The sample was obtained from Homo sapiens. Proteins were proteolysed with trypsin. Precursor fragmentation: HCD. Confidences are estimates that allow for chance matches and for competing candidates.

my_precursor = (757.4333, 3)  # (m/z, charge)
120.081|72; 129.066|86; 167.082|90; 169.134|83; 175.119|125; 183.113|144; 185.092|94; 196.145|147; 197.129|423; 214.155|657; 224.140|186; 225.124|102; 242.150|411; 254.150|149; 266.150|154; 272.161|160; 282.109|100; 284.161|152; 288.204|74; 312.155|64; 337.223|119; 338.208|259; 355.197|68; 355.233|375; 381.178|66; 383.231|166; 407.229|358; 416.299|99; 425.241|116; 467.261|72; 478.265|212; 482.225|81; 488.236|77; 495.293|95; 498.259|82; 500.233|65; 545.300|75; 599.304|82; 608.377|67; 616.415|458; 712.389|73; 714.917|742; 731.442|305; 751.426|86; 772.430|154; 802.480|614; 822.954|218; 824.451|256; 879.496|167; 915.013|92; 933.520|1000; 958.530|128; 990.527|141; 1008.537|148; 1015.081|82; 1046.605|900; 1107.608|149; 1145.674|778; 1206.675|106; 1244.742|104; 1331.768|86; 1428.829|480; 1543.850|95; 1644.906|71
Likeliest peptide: QLLSALTDPSVVIMADSLKIR - 0.99
PTMs: none; Precursor mass error: +2.9 ppm; Explained intensity: 81%; Backbone bonds with an ion: 18 of 20; Protein match: Oxysterol-binding protein-related protein 5 (OSBPL5, Q9H0X9); Protein positions: 116-136; Precursor neutral mass: 2269.278 Da
Fragment ions: internal-PS-H2O 167.082; y1 175.119; internal-PS 185.092; a2 214.155; b2-H2O 224.140; b2-NH3 225.124; b2 242.150; internal-LSA-H2O 254.150; internal-PSV-H2O 266.150; internal-LSA 272.161; internal-PSV 284.161; y2 288.204; b3-H2O 337.223; b3-NH3 338.208; b3 355.233; internal-PSVV 383.231; y3 416.299; b4-NH3 425.241; y8 2+ 467.261; b5-H2O 495.293; b6-H2O 608.377; y5 616.415; y13 2+ 714.917; y6 731.442; prec-H2O 3+ 751.426; y14 2+ 772.430; y7 802.480; y15 2+ 822.954; b8-H2O 824.451; y16 2+ 879.496; y17 2+ 915.013; y8 933.520; y18 2+ 958.530; b10-H2O 1008.537; y19 2+ 1015.081; y9 1046.605; b11-H2O 1107.608; y10 1145.674; b12-H2O 1206.675; y11 1244.742; y12 1331.768; y13 1428.829; y14 1543.850; y15 1644.906